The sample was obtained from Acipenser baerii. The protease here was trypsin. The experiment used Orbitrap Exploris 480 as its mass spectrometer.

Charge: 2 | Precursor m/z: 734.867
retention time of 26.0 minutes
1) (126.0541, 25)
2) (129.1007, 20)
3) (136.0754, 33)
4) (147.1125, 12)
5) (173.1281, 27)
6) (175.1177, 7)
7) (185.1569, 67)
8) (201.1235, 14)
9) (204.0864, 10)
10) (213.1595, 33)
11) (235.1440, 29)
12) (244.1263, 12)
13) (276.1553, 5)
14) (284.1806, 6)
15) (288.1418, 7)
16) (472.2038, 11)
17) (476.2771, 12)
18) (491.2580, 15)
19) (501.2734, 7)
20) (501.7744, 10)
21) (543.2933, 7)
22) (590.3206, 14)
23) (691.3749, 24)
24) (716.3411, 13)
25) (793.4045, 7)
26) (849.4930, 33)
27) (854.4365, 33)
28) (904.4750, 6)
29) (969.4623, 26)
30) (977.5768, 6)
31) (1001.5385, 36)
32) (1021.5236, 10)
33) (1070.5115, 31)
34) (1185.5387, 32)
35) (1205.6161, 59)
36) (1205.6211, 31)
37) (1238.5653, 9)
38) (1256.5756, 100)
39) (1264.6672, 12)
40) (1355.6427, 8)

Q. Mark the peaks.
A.
136.0754,Y immonium
173.1281,internal-TV-CO
175.1177,y1
201.1235,internal-TV
213.1595,b2
491.2580,y5
590.3206,y6
691.3749,y7
854.4365,y8
969.4623,y9
1070.5115,y10
1185.5387,y11
1238.5653,y12-H2O
1256.5756,y12
1355.6427,y13

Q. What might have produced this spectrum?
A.
1) IVADTDYTVTAGSR (0.99)

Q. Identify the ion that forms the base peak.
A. Ion: y12. m/z: 1256.5756. Corresponds to the last 12 residues (ADTDYTVTAGSR), charge 1+.